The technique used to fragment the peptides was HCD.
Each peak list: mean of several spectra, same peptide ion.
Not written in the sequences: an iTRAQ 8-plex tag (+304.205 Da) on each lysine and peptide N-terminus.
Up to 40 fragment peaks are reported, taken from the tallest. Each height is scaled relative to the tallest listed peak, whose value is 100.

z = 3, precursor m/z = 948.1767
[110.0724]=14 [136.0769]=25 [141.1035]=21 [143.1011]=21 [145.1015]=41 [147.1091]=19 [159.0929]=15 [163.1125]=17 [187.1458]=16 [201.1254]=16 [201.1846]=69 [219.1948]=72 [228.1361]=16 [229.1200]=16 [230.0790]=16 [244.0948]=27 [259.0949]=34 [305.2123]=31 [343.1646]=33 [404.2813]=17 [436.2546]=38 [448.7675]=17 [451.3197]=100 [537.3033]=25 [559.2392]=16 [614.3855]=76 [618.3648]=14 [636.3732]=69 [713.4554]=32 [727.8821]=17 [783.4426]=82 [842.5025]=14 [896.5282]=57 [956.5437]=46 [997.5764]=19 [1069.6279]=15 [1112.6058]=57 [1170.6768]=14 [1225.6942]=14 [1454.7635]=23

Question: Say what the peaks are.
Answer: 451.32 = y1 | 614.39 = y2 | 713.46 = y3 | 842.50 = y4 | 956.54 = y5 | 1069.63 = y6 | 1170.68 = y7 | 436.25 = b1 | 537.30 = b2 | 636.37 = b3 | 783.44 = b4 | 896.53 = b5 | 997.58 = b6 | 1112.61 = b7 | 1225.69 = b8 | 1454.76 = b10 | 618.36 = b3-H2O | 201.13 = internal TV | 228.14 = internal LN | 229.12 = internal DL | 230.08 = internal ND | 244.09 = internal NE | 343.16 = internal DLN | 136.08 = Y immonium | 305.21 = whole tag

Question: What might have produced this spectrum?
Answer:
* MTVFITDLNDFATINEVYK (0.99)

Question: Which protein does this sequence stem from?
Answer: Putative reactive intermediate deaminase TdcF (tdcF, P0AGL2), residues 74 to 92.